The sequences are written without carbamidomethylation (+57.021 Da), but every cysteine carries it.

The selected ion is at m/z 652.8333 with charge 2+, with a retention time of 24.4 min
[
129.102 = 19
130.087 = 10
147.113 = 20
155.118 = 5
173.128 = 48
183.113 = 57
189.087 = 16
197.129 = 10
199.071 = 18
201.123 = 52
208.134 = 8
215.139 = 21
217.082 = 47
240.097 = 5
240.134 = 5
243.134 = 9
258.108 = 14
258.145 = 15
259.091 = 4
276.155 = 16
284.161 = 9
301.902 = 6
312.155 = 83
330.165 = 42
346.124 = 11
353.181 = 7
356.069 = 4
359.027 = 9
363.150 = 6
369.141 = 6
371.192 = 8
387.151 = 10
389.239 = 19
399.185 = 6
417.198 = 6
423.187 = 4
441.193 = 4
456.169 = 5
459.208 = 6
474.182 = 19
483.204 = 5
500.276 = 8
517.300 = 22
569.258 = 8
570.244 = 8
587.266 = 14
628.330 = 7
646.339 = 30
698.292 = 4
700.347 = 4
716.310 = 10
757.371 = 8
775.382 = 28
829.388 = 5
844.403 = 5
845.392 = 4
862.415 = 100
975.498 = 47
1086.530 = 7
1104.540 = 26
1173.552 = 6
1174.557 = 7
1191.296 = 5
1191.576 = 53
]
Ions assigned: 147.11 is y1, 276.16 is y2, 389.24 is y3, 517.30 is y4, 646.34 is y5, 775.38 is y6, 862.42 is y7, 975.50 is y8, 1104.54 is y9, 1191.58 is y10, 201.12 is b2, 330.17 is b3, 129.10 is y1-18, 130.09 is y1-17, 258.15 is y2-18, 500.28 is y4-17, 628.33 is y5-18, 757.37 is y6-18, 844.40 is y7-18, 845.39 is y7-17, 1086.53 is y9-18, 1173.55 is y10-18, 183.11 is b2-18, 312.16 is b3-18, 173.13 is a2, 189.09 is int(SE-28), 199.07 is int(SE-18), 215.14 is int(EL-28), 217.08 is int(SE), 240.10 is int(EQ-18), 243.13 is int(EL), 258.11 is int(EQ), 259.09 is int(EE), 346.12 is int(SEE), 353.18 is int(EQI-18), 369.14 is int(EEQ-18), 371.19 is int(EQI), 387.15 is int(EEQ), 417.20 is int(SELS), 459.21 is int(ELSE), 474.18 is int(SEEQ), 1174.56 is y10-18 iso1
Assignment: ISELSEEQIEK [99%]
Elemental formula: C55H93N13O23
Theoretical neutral mass: 1303.6507 Da
Measured neutral mass: 1303.652 Da
Order not shown by the fragments: none

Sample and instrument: Enzymatic digestion was performed using trypsin. Fragmentation: HCD; instrument: Q Exactive.